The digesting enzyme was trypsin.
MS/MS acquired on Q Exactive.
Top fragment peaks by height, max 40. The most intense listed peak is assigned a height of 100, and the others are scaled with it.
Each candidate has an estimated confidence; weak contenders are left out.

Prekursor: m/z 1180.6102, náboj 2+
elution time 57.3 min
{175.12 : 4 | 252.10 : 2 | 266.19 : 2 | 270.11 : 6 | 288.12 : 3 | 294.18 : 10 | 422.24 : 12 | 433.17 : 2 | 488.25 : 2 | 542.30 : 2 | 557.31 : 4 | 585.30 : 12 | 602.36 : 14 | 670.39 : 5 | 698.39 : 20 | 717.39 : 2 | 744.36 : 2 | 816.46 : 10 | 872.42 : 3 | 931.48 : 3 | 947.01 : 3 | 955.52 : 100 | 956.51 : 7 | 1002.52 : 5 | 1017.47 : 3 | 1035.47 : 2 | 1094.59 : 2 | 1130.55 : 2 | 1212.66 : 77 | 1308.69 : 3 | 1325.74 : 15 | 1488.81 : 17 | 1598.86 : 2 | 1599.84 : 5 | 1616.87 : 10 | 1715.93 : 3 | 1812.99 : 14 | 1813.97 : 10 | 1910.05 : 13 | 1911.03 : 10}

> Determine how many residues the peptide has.
A total of 21 residues.

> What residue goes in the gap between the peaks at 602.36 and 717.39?
The spacing of 115.03 matches aspartate (D), whose residue mass is 115.03.

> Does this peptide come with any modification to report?
No, none to report.

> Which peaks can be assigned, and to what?
y1 +R 175.12, y5 602.36, y6 +D 717.39, y7 +V 816.46, y8 +D 931.48, y9 +A 1002.52, y11 +PI 1212.66, y12 +I 1325.74, y13 +Y 1488.81, y14 +Q 1616.87, y15 +V 1715.93, y16 +P 1812.99, y17 +P 1910.05, y17(2+) 955.52, b3 +EAS 288.12, b7 744.36, b8 +Q 872.42, b9 +Y 1035.47, y14-18 1598.86, y14-17 1599.84, y17-17(2+) 947.01, b3-18 270.11, b4-18 433.17, b9-18 1017.47, b10-18 1130.55, internal PPV 294.18, internal PPVQ 422.24, internal PVQY 488.25, internal PPVQY 585.30, internal PPVQYI 698.39

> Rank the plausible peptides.
EASYPPVQYIPIADVDQSVLR
Confidence: 99%

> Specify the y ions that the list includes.
y1, y5, y6, y7, y8, y9, y11, y12, y13, y14, y15, y16 and y17.

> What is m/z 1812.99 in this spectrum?
The ion observed at m/z 1812.99 is y16. It represents the last 16 residues (PVQYIPIADVDQSVLR), charge 1+.

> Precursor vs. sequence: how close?
Theoretical m/z = 1180.6103, thus error = -0.1 ppm.

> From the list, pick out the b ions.
b3, b7, b8 and b9.